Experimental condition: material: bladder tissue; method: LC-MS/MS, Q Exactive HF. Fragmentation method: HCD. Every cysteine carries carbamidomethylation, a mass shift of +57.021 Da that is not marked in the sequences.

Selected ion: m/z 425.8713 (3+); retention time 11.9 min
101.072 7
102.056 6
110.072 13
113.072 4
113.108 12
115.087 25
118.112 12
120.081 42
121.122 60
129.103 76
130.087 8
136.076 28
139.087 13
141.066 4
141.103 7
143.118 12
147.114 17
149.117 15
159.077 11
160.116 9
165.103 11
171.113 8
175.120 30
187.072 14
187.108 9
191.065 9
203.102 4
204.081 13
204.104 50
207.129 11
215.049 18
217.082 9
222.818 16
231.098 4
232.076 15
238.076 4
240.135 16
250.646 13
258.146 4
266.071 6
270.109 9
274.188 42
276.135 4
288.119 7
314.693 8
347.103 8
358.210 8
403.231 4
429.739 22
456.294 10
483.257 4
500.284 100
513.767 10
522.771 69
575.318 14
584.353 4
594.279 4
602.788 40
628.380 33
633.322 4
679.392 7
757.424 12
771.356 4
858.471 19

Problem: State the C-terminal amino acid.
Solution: It is arginine (R).

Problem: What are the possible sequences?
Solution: ACGETEKPEVR
Confidence: confident, 99%

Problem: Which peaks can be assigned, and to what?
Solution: 500.28: y4 | 522.77: y9^2 | 274.19: y2 | 602.79: y10^2 | 628.38: y5 | 175.12: y1 | 429.74: y7^2 | 858.47: y7 | 240.14: internal-EK-H2O | 232.08: b2 | 187.07: internal-GE | 204.08: a2 | 250.65: y4^2 | 757.42: y6 | 159.08: internal-GE-CO | 513.77: y9-H2O^2 | 270.11: internal-GET-H2O | 314.69: y5^2 | 347.10: internal-CGE | 288.12: internal-GET | 102.06: Imm-E | 403.23: y3 | 483.26: y4-NH3 | 258.15: internal-EK | 594.28: y10-NH3^2 | 231.10: internal-ET | 203.10: internal-ET-CO